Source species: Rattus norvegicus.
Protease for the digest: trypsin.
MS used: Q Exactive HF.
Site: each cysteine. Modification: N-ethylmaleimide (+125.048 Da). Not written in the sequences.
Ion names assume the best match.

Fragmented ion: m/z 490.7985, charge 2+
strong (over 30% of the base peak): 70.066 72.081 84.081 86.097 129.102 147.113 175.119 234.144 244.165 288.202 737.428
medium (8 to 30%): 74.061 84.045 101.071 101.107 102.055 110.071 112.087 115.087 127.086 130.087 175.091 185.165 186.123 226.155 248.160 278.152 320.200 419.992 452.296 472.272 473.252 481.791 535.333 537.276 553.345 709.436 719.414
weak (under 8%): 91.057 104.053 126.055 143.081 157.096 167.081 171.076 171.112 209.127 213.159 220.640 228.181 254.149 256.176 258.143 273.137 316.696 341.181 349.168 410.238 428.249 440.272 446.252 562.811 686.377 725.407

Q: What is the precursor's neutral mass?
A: Neutral mass: 979.582 Da; formula: (m/z − 1.00728) × 2.

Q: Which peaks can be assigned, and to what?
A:
imm P 70.066
imm V 72.081
imm T 74.061
imm K-NH3 84.081
imm K 101.107
imm R-NH3 112.087
y1-H2O 129.102
y1-NH3 130.087
y1 147.113
y2-H2O 226.155
a2 228.181
y2 244.165
b2 256.176
b6-H2O^2+ 316.696
y4-H2O 410.238
y4 428.249
b4 452.296
precursor-H2O^2+ 481.791
b5-H2O 535.333
b5 553.345
a7 709.436
b7-H2O 719.414
b7 737.428

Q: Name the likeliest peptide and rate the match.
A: RVPVTPSPK
Posterior probability: 99%

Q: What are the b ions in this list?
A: b2, b4, b5 and b7.

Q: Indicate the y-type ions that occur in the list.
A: y1, y2 and y4.

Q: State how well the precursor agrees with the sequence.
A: With a calculated m/z of 490.7980, the error comes to +1.0 ppm.